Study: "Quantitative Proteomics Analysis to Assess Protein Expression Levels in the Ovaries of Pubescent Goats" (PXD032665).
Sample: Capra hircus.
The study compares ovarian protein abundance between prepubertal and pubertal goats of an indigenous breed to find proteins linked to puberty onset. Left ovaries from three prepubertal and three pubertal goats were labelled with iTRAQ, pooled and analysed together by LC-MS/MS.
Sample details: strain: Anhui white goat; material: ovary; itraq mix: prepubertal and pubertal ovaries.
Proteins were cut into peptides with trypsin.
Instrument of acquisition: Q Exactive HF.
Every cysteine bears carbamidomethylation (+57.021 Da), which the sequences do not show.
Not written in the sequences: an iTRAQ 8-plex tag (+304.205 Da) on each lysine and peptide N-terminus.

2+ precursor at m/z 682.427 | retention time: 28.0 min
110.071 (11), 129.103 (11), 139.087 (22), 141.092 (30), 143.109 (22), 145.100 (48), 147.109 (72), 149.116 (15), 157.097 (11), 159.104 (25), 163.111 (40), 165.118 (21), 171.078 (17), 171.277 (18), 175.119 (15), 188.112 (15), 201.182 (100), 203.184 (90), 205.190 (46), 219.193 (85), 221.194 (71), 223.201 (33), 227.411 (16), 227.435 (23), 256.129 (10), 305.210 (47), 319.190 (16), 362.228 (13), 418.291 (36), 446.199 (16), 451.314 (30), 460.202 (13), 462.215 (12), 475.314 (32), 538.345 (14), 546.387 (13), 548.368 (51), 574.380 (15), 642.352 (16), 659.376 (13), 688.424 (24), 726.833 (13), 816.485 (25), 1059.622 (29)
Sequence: IGVNQPK
Assignment confidence: secure, 98%
Lower-ranked matches: none
Modifications: only the fixed ones
Explained intensity: 21%
Backbone bonds with an ion: 6 of 6
Residues the ladder does not order: none
Fragment annotation: 451.314: y1 | 548.368: y2 | 418.291: b1 | 475.314: b2 | 574.380: b3 | 688.424: b4 | 816.485: b5 | 546.387: a3 | 305.210: tag ion